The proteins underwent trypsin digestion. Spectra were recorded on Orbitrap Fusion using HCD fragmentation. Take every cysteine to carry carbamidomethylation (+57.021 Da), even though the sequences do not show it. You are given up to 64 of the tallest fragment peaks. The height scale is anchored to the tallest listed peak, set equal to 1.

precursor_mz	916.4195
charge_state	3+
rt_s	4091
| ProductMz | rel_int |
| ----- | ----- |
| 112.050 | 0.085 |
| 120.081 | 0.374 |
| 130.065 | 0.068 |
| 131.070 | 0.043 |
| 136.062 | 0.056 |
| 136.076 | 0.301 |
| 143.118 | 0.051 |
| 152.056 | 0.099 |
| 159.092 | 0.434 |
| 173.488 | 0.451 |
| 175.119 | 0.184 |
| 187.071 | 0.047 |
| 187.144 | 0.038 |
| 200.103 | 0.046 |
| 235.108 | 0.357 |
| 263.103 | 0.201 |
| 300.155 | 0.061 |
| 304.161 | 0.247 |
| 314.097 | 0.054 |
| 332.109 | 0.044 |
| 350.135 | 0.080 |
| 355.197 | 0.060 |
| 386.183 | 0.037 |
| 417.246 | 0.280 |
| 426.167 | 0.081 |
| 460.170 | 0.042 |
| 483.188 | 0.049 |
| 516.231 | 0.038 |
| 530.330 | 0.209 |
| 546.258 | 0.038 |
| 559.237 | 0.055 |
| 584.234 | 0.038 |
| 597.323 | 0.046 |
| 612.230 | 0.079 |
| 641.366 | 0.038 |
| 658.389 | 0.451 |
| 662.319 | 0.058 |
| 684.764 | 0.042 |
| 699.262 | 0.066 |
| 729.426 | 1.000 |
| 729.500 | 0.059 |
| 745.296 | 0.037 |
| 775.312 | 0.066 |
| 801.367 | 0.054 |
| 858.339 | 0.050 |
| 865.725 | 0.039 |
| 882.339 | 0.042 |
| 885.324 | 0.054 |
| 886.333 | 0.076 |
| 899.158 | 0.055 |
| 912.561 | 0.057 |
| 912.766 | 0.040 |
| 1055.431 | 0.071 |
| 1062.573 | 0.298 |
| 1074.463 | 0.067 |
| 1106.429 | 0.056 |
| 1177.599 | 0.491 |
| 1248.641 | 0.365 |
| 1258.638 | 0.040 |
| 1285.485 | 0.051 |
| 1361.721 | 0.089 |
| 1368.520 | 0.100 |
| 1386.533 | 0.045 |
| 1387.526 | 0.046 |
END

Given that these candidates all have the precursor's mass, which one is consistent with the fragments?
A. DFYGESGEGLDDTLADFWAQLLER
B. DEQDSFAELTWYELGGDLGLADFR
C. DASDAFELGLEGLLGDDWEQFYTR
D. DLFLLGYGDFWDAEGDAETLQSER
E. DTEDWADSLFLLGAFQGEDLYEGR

Answer: A

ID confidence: 99%
What each peak is:
- 120.081: imm(F)
- 136.076: imm(Y)
- 159.092: imm(W)
- 175.119: y1
- 187.071: internal GE
- 200.103: internal AQ
- 235.108: a2
- 263.103: b2
- 300.155: internal EGL
- 304.161: y2
- 314.097: internal DDT-H2O
- 332.109: internal DDT
- 350.135: internal YGE
- 386.183: internal WAQ
- 417.246: y3
- 426.167: b3
- 483.188: b4
- 530.330: y4
- 584.234: a5
- 612.230: b5
- 641.366: y5-NH3
- 658.389: y5
- 699.262: b6
- 729.426: y6
- 885.324: b8
- 1055.431: b10
- 1062.573: y8
- 1177.599: y9
- 1248.641: y10
- 1285.485: b12
- 1361.721: y11
- 1368.520: b13-H2O
- 1386.533: b13
- 1387.526: b13 M+1